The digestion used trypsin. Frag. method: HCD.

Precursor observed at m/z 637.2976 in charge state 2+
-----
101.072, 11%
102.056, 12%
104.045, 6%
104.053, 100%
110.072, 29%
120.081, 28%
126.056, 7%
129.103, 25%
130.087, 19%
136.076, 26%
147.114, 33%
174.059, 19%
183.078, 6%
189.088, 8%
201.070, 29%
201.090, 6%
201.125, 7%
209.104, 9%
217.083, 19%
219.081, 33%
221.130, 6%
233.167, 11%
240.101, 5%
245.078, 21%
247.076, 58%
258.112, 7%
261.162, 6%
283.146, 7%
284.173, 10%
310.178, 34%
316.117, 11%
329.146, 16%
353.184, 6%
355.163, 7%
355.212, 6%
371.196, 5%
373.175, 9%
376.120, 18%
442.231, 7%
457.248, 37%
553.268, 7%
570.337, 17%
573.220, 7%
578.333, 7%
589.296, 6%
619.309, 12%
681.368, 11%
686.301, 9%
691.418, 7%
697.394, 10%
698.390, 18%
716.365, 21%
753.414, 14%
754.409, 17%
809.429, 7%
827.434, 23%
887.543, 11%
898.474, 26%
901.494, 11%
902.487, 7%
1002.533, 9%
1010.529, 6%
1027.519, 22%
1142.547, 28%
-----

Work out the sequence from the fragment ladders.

Precursor at m/z 637.2976 and 2+, hence neutral mass 1272.581 Da.

y-ion ladder, read starting at the C-terminus, from H2O plus a proton (19.018):
y1 147.114: +128.096 = K
y2 310.178: +163.064 = Y
y3 457.248: +147.070 = F
y4 570.337: +113.089 = L/I
y5 698.390: +128.053 = Q
y6 827.434: +129.044 = E
y7 898.474: +71.040 = A
y8 1027.519: +129.045 = E
y9 1142.547: +115.028 = D
From: last y ion; to: whole peptide (MH+); difference: 131.04 = M

b series from the N-terminal end, starting value H+ (1.007):
b2 247.076: +246.069 = a gap that may be D + M (this step gives no order)
b3 376.120: +129.044 = E

Spectrum assigned to MDEAEQLFYK (calc. 1272.570 Da). The mass differences alone cannot distinguish L from I.

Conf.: secure, 99%
Marked peaks: imm. Q at 101.07, imm. E at 102.06, imm. M at 104.05, imm. F at 120.08, y1-H2O at 129.10, y1-NH3 at 130.09, imm. Y at 136.08, y1 at 147.11, internal-EA-H2O at 183.08, internal-EA at 201.09, internal-DE-CO at 217.08, a2 at 219.08, internal-LF-CO at 233.17, internal-EQ-H2O at 240.10, internal-DE at 245.08, b2 at 247.08, internal-EQ at 258.11, internal-LF at 261.16, y2 at 310.18, internal-DEA at 316.12, internal-AEQ at 329.15, internal-EQL-H2O at 353.18, internal-EQL at 371.20, b3 at 376.12, internal-AEQL at 442.23, y3 at 457.25, y4 at 570.34, y5-NH3 at 681.37, y5 at 698.39, y6-H2O at 809.43, y6 at 827.43, y7 at 898.47, y8 at 1027.52, y9 at 1142.55